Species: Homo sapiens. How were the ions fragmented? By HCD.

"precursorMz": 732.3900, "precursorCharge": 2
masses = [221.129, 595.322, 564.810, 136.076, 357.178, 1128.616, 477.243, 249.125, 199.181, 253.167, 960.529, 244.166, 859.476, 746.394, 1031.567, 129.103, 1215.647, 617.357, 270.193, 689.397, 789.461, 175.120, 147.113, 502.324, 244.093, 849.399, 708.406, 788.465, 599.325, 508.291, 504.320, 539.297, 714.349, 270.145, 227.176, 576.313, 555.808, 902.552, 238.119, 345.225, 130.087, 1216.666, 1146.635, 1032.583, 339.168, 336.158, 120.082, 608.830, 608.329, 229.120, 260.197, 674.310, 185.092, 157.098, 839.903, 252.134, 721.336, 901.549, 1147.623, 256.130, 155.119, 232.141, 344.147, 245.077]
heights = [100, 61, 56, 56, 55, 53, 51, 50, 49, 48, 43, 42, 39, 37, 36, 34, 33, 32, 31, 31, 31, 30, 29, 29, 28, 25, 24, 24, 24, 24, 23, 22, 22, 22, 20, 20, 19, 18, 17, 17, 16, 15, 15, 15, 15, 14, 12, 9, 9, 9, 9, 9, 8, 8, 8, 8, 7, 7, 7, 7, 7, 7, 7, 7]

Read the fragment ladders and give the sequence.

For the precursor at m/z 732.3900 in charge state 2+, the neutral mass is 1462.765 Da.

From a start of water plus a proton (19.018), the y ions read from the C-terminal end:
y1 147.113: +128.095 = K
y2 260.197: +113.084 = L/I
y4 502.324: +242.127 = a gap (could be E + L/I, or K + N, in either order)
y5 617.357: +115.033 = possibly D
y6 746.394: +129.037 = E
y7 859.476: +113.082 = L/I
y8 960.529: +101.053 = T
y9 1031.567: +71.038 = A
y10 1128.616: +97.049 = P
y11 1215.647: +87.031 = S
Step from the last y ion to MH+: 248.13 = a gap (could be F + T, in either order)

Take a proton (1.007) as the start and read the b series from the N-terminus:
b2 249.125: +248.118 = a gap (could be F + T, in either order)
b3 336.158: +87.033 = S

The steps fix {248.118}SPATLE{115.033}{242.127}LK, where a mass stands for residues that they leave open. L stands for leucine or isoleucine, which have the same mass.

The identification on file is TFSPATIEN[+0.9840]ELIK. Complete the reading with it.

- TF: calculated 248.116, observed 248.118
- N[+0.9840]: calculated 115.027, observed 115.033
- EL: calculated 242.127, observed 242.127
Total: 1462.756 Da calculated, 1462.765 Da from the precursor.

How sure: 99%
Ions assigned:
F immonium	120.08
y1-H2O	129.10
y1-NH3	130.09
y1	147.11
a2	221.13
internal-SPA-H2O	238.12
b2	249.13
internal-PAT-H2O	252.13
internal-SPA	256.13
y2	260.20
internal-PAT	270.15
b3	336.16
internal-SPAT	357.18
y4	502.32
y10-H2O(2+)	555.81
y10(2+)	564.81
y11-H2O(2+)	599.33
y11(2+)	608.33
y11(2+)+i	608.83
y5	617.36
y6	746.39
y7	859.48
y8	960.53
y9	1031.57
y10	1128.62
y11	1215.65